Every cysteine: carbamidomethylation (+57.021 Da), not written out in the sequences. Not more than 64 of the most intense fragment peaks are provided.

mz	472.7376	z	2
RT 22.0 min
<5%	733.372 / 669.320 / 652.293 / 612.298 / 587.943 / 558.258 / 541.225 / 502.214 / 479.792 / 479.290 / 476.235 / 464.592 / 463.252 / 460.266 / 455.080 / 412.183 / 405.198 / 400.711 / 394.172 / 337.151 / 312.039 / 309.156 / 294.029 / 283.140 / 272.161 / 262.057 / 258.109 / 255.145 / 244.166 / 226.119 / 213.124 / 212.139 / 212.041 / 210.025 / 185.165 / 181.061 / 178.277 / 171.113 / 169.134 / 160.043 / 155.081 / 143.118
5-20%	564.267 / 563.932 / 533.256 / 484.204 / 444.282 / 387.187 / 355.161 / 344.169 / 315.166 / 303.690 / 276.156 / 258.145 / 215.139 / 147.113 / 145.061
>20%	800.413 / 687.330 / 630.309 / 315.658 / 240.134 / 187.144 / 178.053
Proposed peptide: [+43.0058]-TLGPGAEEK [strong, 90%]
Mods: carbamylation on the N-terminus
Monoisotopic mass: 943.4611 Da
Precursor error: -0.5 ppm
Bond coverage: 8 of 8
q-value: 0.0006
Source protein: Pleckstrin homology domain-containing family A member 5 (PLEKHA5, Q9HAU0)
Taxon: Homo sapiens
Precursor neutral mass: 943.461 Da
Peak labels: {"int(LG-CO)": 143.118, "b1": 145.061, "y1": 147.113, "int(GP)": 155.081, "int(LG)": 171.113, "int(PGA)": 226.119, "b2-H2O": 240.134, "int(GAE)": 258.109, "b2": 258.145, "y2": 276.156, "int(GPGA)": 283.140, "b3": 315.166, "y6(2+)": 315.658, "y7(2+)": 344.169, "int(PGAE)": 355.161, "y3-H2O": 387.187, "y8(2+)": 400.711, "y3": 405.198, "y4": 476.235, "int(PGAEE)": 484.204, "y5": 533.256, "y6-H2O": 612.298, "y6": 630.309, "b7": 669.320, "y7": 687.330, "y8": 800.413}

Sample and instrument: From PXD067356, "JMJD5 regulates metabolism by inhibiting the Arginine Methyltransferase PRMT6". The study covers Homo sapiens and Mus musculus. Conditions of this sample: genotype: JMJD5 catalytically dead mutant. Digestion was done with trypsin. Acquisition: HCD on Orbitrap Fusion Lumos.